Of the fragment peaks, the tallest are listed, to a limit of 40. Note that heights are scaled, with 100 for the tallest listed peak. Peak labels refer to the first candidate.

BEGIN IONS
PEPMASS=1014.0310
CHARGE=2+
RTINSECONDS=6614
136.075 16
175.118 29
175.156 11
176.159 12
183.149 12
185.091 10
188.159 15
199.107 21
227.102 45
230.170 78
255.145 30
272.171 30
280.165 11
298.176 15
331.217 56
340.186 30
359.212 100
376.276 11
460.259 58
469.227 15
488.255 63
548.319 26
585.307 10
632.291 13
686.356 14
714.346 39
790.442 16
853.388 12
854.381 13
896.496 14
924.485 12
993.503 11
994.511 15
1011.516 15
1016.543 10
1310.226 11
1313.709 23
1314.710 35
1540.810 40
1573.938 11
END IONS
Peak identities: 175.12: y1 +R, 272.17: y2 +P, 548.32: y4 +YI, 790.44: y6 +LE, 1016.54: y8 +PE, 1313.71: y11 +PLS, 359.21: b1 +[TMT6plex]-E, 488.26: b2 +E, 585.31: b3 +P, 714.35: b4 +E, 924.49: b6 +PL, 1011.52: b7 +S, 255.15: y2-NH3, 993.50: b7-H2O, 331.22: a1, 460.26: a2, 686.36: a4, 896.50: a6, 185.09: int. SP, 199.11: int. EP-CO, 227.10: int. EP, 280.17: int. PLS-H2O, 298.18: int. PLS, 340.19: int. EPL, 469.23: int. PELE, 632.29: int. PELEY, 136.08: immonium Y, 230.17: intact tag, 1314.71: y11 M+1
Assignment: [TMT6plex]-EEPEPLSPELEYIPR [confident, 99%]
Mass error: +0.6 ppm; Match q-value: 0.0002; From protein: Probable thioesterase PNKD (PNKD, Q8N490); Residues: 51-65; Measured neutral mass: 2026.047 Da

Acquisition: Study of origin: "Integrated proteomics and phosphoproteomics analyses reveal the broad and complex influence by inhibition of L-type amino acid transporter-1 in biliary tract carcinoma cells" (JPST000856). Sample organism: Homo sapiens. The sample: strain: KKU-213; material: biliary tract cancer cells; extract: whole proteome. The proteins underwent trypsin digestion. Instrument = Q Exactive.